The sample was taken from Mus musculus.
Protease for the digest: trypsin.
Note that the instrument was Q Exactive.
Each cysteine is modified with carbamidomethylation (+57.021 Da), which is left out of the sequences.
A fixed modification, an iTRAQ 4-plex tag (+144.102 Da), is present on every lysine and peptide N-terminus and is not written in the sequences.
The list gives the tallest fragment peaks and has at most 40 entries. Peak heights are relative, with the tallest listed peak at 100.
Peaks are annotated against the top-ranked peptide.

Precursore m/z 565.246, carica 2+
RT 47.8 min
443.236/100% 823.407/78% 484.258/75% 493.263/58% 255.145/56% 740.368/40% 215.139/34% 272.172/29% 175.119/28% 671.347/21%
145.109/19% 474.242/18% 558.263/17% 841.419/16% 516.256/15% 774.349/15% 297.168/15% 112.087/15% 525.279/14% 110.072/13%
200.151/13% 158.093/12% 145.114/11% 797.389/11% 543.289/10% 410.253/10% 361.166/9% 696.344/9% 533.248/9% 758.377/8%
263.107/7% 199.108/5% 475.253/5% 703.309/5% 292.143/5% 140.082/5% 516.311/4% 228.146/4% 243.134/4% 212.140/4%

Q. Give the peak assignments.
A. 175.12 y1 +R, 272.17 y2 +P, 443.24 y4 +GN, 558.26 y5 +D, 671.35 y6 +L, 292.14 b1 +M(ox), 158.09 y1-17, 255.15 y2-17, 740.37 y7-98, 361.17 b2-98, 516.26 prec-98^2+, 533.25 prec-64^2+, 112.09 immonium R-17, 145.11 tag ion

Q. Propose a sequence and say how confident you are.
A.
  M(ox)S(ph)LDGNPR (confident)

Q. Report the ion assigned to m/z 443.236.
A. At m/z 443.236: y4, corresponding to the last 4 residues (GNPR), charge 1+.

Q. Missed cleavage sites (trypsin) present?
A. No missed cleavages.